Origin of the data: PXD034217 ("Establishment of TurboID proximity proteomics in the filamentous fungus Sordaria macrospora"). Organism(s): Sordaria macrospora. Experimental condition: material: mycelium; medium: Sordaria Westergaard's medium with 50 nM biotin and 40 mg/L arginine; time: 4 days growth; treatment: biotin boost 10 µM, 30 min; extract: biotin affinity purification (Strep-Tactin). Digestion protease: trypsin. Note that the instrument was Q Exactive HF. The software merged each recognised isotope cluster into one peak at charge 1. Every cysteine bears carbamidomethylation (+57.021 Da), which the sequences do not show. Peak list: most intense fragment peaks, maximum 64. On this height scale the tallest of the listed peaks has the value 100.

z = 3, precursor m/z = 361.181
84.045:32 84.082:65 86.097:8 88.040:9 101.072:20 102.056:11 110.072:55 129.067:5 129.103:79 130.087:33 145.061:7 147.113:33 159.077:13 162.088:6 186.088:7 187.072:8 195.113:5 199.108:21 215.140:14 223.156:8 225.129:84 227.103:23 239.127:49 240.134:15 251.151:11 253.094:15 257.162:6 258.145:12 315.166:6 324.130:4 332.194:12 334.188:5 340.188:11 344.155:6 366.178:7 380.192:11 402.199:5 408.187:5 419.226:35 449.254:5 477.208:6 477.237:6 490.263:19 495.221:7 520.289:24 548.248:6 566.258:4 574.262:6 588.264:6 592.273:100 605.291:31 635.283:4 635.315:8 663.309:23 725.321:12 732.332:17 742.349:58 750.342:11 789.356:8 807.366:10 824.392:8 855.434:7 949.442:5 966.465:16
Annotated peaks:
ion	m/z
y1 +K	147.11
y3 +GQ	332.19
y4 +S	419.23
y5 +A	490.26
y6 +D	605.29
y7 +H	742.35
y8 +L	855.43
b2 +PE	227.10
b3 +L	340.19
b4^2 +H	239.13
b5 +D	592.27
b6 +A	663.31
b7 +S	750.34
b8 +G	807.37
y1-18	129.10
y1-17	130.09
y2-18	257.16
y2-17	258.15
y3-17	315.17
y4-17	402.20
y6-17	588.26
y7-17	725.32
y9-18	966.47
b5-18	574.26
b7-18	732.33
b8-18	789.36
a2	199.11
a6	635.32
int(SG)	145.06
int(AS)	159.08
int(GQ)	186.09
int(DA)	187.07
int(LH-28)	223.16
int(LH)	251.15
int(HD)	253.09
int(HDA)	324.13
int(ASGQ)	344.16
int(LHD)	366.18
int(ELH)	380.19
int(ELHD)	495.22
imm. E-18	84.05
imm. K-17	84.08
imm. L/I	86.10
imm. D	88.04
imm. Q	101.07
imm. E	102.06
imm. H	110.07
Candidate: PELHDASGQK, high
Monoisotopic mass: 1080.5200 Da | Matched intensity: 82% | Bonds covered: 8 of 9 | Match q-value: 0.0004 | Source protein: Pyruvate carboxylase (SMACR_05967, A0A8S8ZUM7) | Residues: 494-503 | Taxon: Sordaria macrospora | Precursor neutral mass: 1080.521 Da | Order not shown by the fragments: P1-E2